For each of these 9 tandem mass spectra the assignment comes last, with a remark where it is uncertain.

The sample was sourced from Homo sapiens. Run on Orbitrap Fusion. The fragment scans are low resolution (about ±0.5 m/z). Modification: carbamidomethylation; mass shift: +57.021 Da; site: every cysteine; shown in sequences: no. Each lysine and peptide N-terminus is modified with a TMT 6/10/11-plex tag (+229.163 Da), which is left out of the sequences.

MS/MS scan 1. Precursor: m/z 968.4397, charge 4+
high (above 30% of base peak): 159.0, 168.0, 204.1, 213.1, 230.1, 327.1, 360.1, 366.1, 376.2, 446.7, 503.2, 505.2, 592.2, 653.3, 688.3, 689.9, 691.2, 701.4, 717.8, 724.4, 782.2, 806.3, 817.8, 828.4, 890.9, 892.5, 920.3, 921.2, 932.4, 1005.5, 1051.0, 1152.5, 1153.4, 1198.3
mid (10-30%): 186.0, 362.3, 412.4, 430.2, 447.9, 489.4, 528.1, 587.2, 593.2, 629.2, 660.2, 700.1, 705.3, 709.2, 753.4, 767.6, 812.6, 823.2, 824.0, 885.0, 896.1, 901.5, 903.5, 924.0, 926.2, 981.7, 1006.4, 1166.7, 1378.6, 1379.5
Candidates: {"ASAGHAVS[Phospho]IAQDDAGADDWETDPDFVNDVSEK": "99%"}
Cleavages seen: 14 of 31
Identified fragments: imm. W = 159.0, b5++ = 327.1, a2+ = 360.1, y1+ = 376.2, b7++ = 412.4, b8-H3PO4++ = 446.7, b9-H3PO4++ = 503.2, y2+ = 505.2, y3+ = 592.2, y3+ M+1 = 593.2, b5+ = 653.3, b12-H3PO4++ = 660.2, y10++ = 689.9, y4+ = 691.2, b12++ = 709.2, b13-H3PO4++ = 717.8, b6+ = 724.4, b14-H3PO4++ = 753.4, y5+ = 806.3, b7+ = 823.2, y6+ = 920.3, y6+ M+1 = 921.2, b17++ = 924.0, b18-H3PO4++ = 932.4, b18++ = 981.7, b9-H3PO4+ = 1005.5, b9-H3PO4+ M+1 = 1006.4, y8+ = 1166.7, y10+ = 1378.6

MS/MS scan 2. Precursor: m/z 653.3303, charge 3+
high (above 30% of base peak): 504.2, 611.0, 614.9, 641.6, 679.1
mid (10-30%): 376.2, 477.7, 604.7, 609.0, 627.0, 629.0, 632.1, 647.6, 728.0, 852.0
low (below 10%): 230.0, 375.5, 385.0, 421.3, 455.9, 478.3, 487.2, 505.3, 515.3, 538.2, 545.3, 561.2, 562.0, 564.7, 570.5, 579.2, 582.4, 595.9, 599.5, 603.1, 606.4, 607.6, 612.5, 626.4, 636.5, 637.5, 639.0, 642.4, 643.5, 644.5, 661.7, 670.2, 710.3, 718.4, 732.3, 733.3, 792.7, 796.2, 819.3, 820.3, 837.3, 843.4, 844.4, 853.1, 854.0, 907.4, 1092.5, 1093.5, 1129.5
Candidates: {"ERPSS[Phospho]WSSLDQK": "65%", "ERPS[Phospho]SWSSLDQK": "30%"}
Identified fragments, taking the likeliest candidate: y1+ = 376.2, b5-H3PO4++ = 385.0, b6-H3PO4++ = 477.7, a2+ or y2-NH3+ = 487.2, y2+ = 504.2, y2+ M+1 = 505.3, b2+ = 515.3, b7-H2O++ = 561.2, b7++ = 570.5, b8-H2O++ = 604.7, b3+ = 612.5, precursor-H2O+++ = 647.6, b9-H2O++ or b9-NH3++ = 661.7, b9++ = 670.2, b10-H3PO4++ = 679.1, b10++ = 728.0, y4+ = 732.3, y7+ = 1092.5

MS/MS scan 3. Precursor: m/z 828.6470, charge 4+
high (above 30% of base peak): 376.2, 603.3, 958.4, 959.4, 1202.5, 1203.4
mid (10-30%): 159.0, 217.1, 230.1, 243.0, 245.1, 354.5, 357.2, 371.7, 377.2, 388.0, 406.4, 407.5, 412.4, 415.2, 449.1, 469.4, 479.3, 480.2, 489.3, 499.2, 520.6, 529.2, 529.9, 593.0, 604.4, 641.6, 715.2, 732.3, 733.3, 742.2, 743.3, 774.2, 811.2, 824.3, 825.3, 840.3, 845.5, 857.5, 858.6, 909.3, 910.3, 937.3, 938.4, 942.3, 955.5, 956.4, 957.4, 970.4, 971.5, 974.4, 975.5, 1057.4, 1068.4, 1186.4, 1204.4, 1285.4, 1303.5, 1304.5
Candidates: {"S[Phospho]ISQDSLDELSM[Oxidation]EDYWIELENIK": "60%", "SIS[Phospho]QDSLDELSM[Oxidation]EDYWIELENIK": "40%"}
Identified fragments, taking the likeliest candidate: imm. W = 159.0, y2++ = 245.1, y1+ = 376.2, y1+ M+1 = 377.2, y2+ = 489.3, b3-H3PO4+ = 499.2, y3+ = 603.3, y4+ = 732.3, y4+ M+1 = 733.3, precursor-H2O++++ = 824.3, b5+ = 840.3, y5+ = 845.5, b6-H2O+ = 909.3, b14++ = 938.4, y13++ = 958.4, y6+ = 974.4, y6+ M+1 = 975.5, b8-H3PO4+ = 1057.4

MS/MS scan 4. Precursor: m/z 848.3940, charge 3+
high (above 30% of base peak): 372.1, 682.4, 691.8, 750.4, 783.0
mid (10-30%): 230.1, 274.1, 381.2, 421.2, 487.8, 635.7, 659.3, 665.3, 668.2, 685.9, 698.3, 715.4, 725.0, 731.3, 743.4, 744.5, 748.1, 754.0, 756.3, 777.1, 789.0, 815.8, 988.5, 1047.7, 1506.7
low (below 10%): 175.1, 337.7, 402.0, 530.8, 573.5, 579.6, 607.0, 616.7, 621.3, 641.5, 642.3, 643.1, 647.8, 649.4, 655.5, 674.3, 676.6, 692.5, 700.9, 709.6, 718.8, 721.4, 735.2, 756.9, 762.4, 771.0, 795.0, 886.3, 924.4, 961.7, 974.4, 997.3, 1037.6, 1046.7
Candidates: {"SKS[Phospho]PPKS[Phospho]PEEEGAVS[Phospho]S": "75%", "SKS[Phospho]PPKS[Phospho]PEEEGAVSS[Phospho]": "15%"}
Identified fragments, taking the likeliest candidate: y2-H3PO4+ = 175.1, y3-H3PO4+ = 274.1, b2++ = 337.7, y3+ = 372.1, y5-H3PO4+ = 402.0, b3++ or b4-H3PO4++ = 421.2, b6-H3PO4++ = 647.8, b2+ = 674.3, b11+++ = 682.4, b13+++ = 725.0, b7-H3PO4++ = 731.3, b3-H3PO4+ or y15+++ = 743.4, precursor-H3PO4+++ = 815.8, b13-H3PO4++ = 1037.6

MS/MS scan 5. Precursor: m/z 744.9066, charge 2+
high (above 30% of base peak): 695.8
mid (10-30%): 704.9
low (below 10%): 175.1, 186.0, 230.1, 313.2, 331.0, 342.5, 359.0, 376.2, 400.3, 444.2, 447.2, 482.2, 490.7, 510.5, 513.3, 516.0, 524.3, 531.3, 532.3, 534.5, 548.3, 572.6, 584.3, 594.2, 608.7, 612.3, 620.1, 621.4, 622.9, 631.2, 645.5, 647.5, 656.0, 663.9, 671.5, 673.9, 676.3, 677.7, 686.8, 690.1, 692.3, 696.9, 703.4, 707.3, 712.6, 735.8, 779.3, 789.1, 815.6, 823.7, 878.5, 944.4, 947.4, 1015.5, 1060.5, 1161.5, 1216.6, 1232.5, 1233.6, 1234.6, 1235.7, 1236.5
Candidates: {"TIS[Phospho]VSGSTAK": "90%"}
Cleavages seen: 6 of 9
Identified fragments: b1+ = 331.0, y1+ = 376.2, b2+ = 444.2, y2+ = 447.2, b3-H3PO4+ = 513.3, y3-NH3+ = 531.3, y3+ = 548.3, b4-H3PO4+ = 612.3, precursor-H3PO4++ = 695.8, precursor-H2O++ = 735.8, y7+ = 878.5, b8-H3PO4+ = 944.4, y8-H3PO4+ = 947.4, b9-H3PO4+ = 1015.5, y9-H3PO4+ = 1060.5

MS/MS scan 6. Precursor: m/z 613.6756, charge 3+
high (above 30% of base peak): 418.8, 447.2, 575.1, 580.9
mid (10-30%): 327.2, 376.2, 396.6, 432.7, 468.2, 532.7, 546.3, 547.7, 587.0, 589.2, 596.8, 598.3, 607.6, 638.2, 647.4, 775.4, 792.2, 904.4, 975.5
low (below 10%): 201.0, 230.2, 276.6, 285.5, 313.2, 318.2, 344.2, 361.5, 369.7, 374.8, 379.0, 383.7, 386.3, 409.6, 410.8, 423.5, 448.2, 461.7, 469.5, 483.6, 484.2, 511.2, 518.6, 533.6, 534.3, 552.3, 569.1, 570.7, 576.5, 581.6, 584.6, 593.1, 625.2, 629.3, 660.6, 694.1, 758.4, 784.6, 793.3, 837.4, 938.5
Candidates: {"RPS[Phospho]TIAEQTVAK": "90%", "RPST[Phospho]IAEQTVAK": "10%"}
Cleavages seen: 7 of 11
Identified fragments, taking the likeliest candidate: b3-H3PO4++ = 276.6, b4-H3PO4++ = 327.2, y1+ or b4++ = 376.2, b5-H3PO4++ = 383.7, b1+ = 386.3, b5++ = 432.7, y2+ = 447.2, y2+ M+1 = 448.2, b6++ = 468.2, b7-H3PO4++ = 483.6, b7++ = 532.7, y3+ = 546.3, b8-H3PO4++ = 547.7, b3-H3PO4+ = 552.3, precursor-H3PO4+++ = 580.9, b8++ = 596.8, b9-H3PO4++ = 598.3, precursor-H2O+++ = 607.6, y4-H2O+ = 629.3, b9-H2O++ = 638.2, y4+ or b9++ = 647.4, y5-NH3+ = 758.4, y5+ = 775.4, b6-H3PO4+ = 837.4, y6+ = 904.4, y7+ = 975.5

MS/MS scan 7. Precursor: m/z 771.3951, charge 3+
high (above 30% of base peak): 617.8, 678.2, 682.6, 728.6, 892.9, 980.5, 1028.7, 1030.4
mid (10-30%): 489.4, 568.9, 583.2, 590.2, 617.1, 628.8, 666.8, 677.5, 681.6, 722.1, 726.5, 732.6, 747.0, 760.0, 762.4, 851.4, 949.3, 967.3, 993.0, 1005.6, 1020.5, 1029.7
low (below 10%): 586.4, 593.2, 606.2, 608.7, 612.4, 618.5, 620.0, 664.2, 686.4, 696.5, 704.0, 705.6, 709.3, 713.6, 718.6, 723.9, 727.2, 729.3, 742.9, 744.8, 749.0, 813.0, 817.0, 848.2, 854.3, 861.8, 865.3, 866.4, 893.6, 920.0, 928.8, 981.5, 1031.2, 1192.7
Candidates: {"SIYGS[Phospho]RFPDENFTLK": "95%"}
Cleavages seen: 6 of 14
Identified fragments: y2+ = 489.4, y3+ = 590.2, b3+ = 593.2, b9-H3PO4++ = 617.8, b9++ = 666.8, b10-H3PO4++ = 682.6, b12-H3PO4++ = 813.0, y5+ = 851.4, b12++ = 861.8, y13-H3PO4++ = 892.9, b14-H3PO4++ = 920.0, y6+ = 980.5, y6+ M+1 = 981.5, y8+ = 1192.7

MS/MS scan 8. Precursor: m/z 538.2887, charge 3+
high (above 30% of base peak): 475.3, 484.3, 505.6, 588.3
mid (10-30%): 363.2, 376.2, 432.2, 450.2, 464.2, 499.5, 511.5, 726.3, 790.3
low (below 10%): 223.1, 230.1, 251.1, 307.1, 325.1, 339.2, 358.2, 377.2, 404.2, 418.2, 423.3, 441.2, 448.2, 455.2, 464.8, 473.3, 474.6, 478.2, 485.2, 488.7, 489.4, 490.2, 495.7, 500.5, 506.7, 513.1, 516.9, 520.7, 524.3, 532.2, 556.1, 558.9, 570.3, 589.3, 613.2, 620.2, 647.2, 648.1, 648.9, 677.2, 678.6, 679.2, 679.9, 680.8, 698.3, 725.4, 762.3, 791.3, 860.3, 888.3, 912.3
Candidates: {"SSM[Oxidation]S[Phospho]GLHLVK": "90%"}
Cleavages seen: 5 of 9
Identified fragments: b5-H3PO4++ = 339.2, y4++ = 363.2, y1+ = 376.2, y1+ M+1 = 377.2, y6++ = 448.2, b7-H3PO4++ = 464.2, y2+ = 475.3, precursor-H3PO4+++ = 505.6, b7++ = 513.1, b8-H3PO4++ = 520.7, y3+ = 588.3, y3+ M+1 = 589.3, b4-H3PO4+ = 620.2, b5-H3PO4+ = 677.2, y4+ = 725.4, b6-H3PO4+ = 790.3, b6-H3PO4+ M+1 = 791.3, b6+ = 888.3

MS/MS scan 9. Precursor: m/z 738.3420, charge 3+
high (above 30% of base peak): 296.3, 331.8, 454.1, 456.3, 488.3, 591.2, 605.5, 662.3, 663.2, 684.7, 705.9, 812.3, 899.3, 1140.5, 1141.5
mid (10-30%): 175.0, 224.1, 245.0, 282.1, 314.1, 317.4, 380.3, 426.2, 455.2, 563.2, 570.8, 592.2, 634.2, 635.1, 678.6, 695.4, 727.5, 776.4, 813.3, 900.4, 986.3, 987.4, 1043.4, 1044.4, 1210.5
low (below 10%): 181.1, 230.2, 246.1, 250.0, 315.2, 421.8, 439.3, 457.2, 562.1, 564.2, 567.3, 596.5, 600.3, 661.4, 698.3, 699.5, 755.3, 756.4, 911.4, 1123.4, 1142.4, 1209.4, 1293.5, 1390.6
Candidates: {"SHHAPM[Oxidation]S[Phospho]PGSSGGGGQPLAR": "99%"}
Cleavages seen: 13 of 19
Identified fragments: y1+ = 175.0, b3++ = 296.3, b4++ = 331.8, b5++ = 380.3, a2+ = 426.2, y4-NH3+ = 439.3, b2+ = 454.1, b2+ M+1 = 455.2, y4+ = 456.3, y4+ M+1 = 457.2, b7-H3PO4++ = 488.3, a3+ = 563.2, y5-NH3+ = 567.3, y13++ = 570.8, b3+ = 591.2, b3+ M+1 = 592.2, y19-H3PO4+++ = 600.3, b4+ = 662.3, b4+ M+1 = 663.2, y15-H3PO4++ = 678.6, y7+ = 698.3, precursor-H3PO4+++ = 705.9, y16-H3PO4++ or y15++ = 727.5, y8+ = 755.3, y16++ = 776.4, y9+ = 812.3, y9+ M+1 = 813.3, y10+ = 899.3, y10+ M+1 = 900.4, y11+ = 986.3, y12+ = 1043.4, y12+ M+1 = 1044.4, y13-NH3+ = 1123.4, y13+ = 1140.5